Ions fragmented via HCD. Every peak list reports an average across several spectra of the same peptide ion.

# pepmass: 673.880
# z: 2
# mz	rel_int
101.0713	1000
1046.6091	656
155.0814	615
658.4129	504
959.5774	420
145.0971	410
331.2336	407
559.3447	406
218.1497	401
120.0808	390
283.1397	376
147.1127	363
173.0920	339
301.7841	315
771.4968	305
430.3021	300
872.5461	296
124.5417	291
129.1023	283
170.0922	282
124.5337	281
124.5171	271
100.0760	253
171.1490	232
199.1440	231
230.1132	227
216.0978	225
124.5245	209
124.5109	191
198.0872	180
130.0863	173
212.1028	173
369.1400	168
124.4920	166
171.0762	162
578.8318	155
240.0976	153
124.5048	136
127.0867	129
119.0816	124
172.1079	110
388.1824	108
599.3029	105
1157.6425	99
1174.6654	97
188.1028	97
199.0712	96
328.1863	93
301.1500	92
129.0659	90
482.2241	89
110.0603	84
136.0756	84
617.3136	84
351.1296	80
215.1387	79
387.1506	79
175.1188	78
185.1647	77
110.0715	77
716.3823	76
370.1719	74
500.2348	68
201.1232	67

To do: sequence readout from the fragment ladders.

The precursor at m/z 673.880, charge 2+, has a neutral mass of 1345.745 Da.

In the y series, reading runs from the C-terminus and begins at water plus a proton (19.018):
y1 147.1127: +128.0949 = K
y2 218.1497: +71.0370 = A
y3 331.2336: +113.0839 = L/I
y4 430.3021: +99.0685 = V
y5 559.3447: +129.0426 = E
y6 658.4129: +99.0682 = V
y7 771.4968: +113.0839 = L/I
y8 872.5461: +101.0493 = T
y9 959.5774: +87.0313 = S
y10 1046.6091: +87.0317 = S
y11 1174.6654: +128.0563 = Q
Step from the last y ion to MH+: 172.09 = a gap that could be A + T

b series, read from the N-terminus, beginning at a proton (1.007):
b2 173.0920: +172.0847 = a gap that could be A + T
b3 301.1500: +128.0580 = Q
b4 388.1824: +87.0324 = S

What the steps support is [gap 172.0847]QSSTLVEVLAK; they leave the rest open. Mass does not tell L from I, so L stands for either.

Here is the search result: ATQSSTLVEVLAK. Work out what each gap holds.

The gap of 172.0847 is AT, calculated 172.085.
The peptide's calculated mass is 1345.745 Da.

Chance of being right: 99%
Ion assignments:
147.1127,y1
218.1497,y2
331.2336,y3
430.3021,y4
559.3447,y5
658.4129,y6
771.4968,y7
872.5461,y8
959.5774,y9
1046.6091,y10
1174.6654,y11
173.0920,b2
301.1500,b3
388.1824,b4
129.1023,y1-H2O
130.0863,y1-NH3
201.1232,y2-NH3
1157.6425,y11-NH3
578.8318,y11-H2O++
155.0814,b2-H2O
283.1397,b3-H2O
370.1719,b4-H2O
145.0971,a2
188.1028,int QS-CO
198.0872,int QS-H2O
212.1028,int TQ-H2O
215.1387,int TL
216.0978,int QS
230.1132,int TQ
328.1863,int VEV
101.0713,immonium Q